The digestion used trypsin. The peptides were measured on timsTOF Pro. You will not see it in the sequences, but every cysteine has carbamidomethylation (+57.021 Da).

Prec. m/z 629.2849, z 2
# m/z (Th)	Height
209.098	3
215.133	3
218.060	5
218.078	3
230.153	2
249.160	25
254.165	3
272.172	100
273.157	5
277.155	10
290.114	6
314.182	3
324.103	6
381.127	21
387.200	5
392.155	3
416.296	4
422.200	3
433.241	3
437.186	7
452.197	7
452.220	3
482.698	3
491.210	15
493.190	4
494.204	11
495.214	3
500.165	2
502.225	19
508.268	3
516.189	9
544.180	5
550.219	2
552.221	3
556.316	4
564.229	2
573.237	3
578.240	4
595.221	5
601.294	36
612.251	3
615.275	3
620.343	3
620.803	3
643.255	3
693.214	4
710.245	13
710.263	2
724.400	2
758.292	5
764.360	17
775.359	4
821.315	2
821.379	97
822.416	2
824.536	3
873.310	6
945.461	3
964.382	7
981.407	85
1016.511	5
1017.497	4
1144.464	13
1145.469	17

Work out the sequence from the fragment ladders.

A precursor at m/z 629.2849 with charge 2+ means a neutral mass of 1256.555 Da.

y series, C-terminal end first, starting from the mass of water plus a proton (19.018):
y2 272.172: +253.154 = tentatively P + R, order unknown
y3 387.200: +115.028 = D
y4 502.225: +115.025 = D
y5 601.294: +99.069 = V
y6 764.360: +163.066 = Y
y7 821.379: +57.019 = G
y8 981.407: +160.028 = C(+57.02)
y9 1144.464: +163.057 = Y
Beyond the last y ion, up to the whole peptide (MH+): 113.10 = L/I

Beginning at a proton (1.007), read the b ions from the N-terminus:
b2 277.155: +276.148 = tentatively L/I + Y, order unknown
b3 437.186: +160.031 = C(+57.02)
b4 494.204: +57.018 = G

Combined: LYCGYVDD[gap 253.154]. These steps give only the mass of each gap. L = Leu or Ile.

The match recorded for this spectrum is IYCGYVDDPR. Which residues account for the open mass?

- PR: calculated 253.154, observed 253.154
The whole peptide comes to 1256.550 Da, against 1256.555 measured.

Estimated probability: 0.99
Matched peaks: {"272.17": "y2", "387.20": "y3", "502.23": "y4", "601.29": "y5", "764.36": "y6", "821.38": "y7", "981.41": "y8", "491.21": "y8(2+)", "1144.46": "y9", "277.16": "b2", "437.19": "b3", "494.20": "b4", "964.38": "y8-NH3", "482.70": "y8-NH3(2+)", "564.23": "y9-NH3(2+)", "249.16": "a2", "218.06": "int CG", "324.10": "int YC", "493.19": "int YVDD", "1145.47": "y9+i"}